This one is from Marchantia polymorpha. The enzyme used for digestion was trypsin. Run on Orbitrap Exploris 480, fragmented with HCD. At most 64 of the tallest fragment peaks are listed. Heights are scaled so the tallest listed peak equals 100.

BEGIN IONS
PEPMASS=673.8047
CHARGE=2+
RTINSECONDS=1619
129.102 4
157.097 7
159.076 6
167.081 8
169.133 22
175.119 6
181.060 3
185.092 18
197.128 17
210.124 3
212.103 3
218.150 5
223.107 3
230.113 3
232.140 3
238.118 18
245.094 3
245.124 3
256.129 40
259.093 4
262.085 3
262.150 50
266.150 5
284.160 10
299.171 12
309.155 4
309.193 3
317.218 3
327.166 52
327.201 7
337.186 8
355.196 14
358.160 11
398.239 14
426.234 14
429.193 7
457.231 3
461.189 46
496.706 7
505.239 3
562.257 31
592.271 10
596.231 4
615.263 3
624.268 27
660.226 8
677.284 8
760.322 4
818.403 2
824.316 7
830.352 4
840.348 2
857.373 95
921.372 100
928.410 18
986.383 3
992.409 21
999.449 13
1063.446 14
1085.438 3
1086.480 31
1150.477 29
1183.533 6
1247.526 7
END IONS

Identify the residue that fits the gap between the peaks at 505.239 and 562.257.
For a gap of 57.018, the match is glycine (G), with residue mass 57.021.

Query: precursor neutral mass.
1345.595 Da, found by subtracting 1.00728 from the m/z and multiplying the difference by 2.

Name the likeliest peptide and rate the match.
VPSAAPM[+15.9949]DGQDSR 99%

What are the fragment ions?
m/z 157.097: int. PS-CO
m/z 159.076: int. SA
m/z 167.081: int. PS-H2O
m/z 169.133: a_2
m/z 175.119: y_1
m/z 185.092: int. PS
m/z 197.128: b_2
m/z 212.103: int. SAA-H2O
m/z 230.113: int. SAA
m/z 238.118: int. PSA-H2O
m/z 245.094: int. PM[+15.9949]
m/z 245.124: y_2-NH3
m/z 256.129: int. PSA
m/z 262.150: y_2
m/z 266.150: b_3-H2O
m/z 284.160: b_3
m/z 327.166: int. PSAA
m/z 327.201: a_4
m/z 337.186: b_4-H2O
m/z 355.196: b_4
m/z 398.239: a_5
m/z 426.234: b_5
m/z 429.193: y_8-CH4SO^2
m/z 461.189: y_8^2
m/z 496.706: y_9^2
m/z 505.239: y_4
m/z 562.257: y_5
m/z 592.271: y_12-CH4SO^2
m/z 615.263: y_12-H2O^2
m/z 624.268: y_12^2
m/z 660.226: int. PM[+15.9949]DGQD
m/z 677.284: y_6
m/z 760.322: y_7-CH4SO
m/z 824.316: y_7
m/z 857.373: y_8-CH4SO
m/z 921.372: y_8
m/z 928.410: y_9-CH4SO
m/z 992.409: y_9
m/z 999.449: y_10-CH4SO
m/z 1063.446: y_10
m/z 1086.480: y_11-CH4SO
m/z 1150.477: y_11
m/z 1183.533: y_12-CH4SO
m/z 1247.526: y_12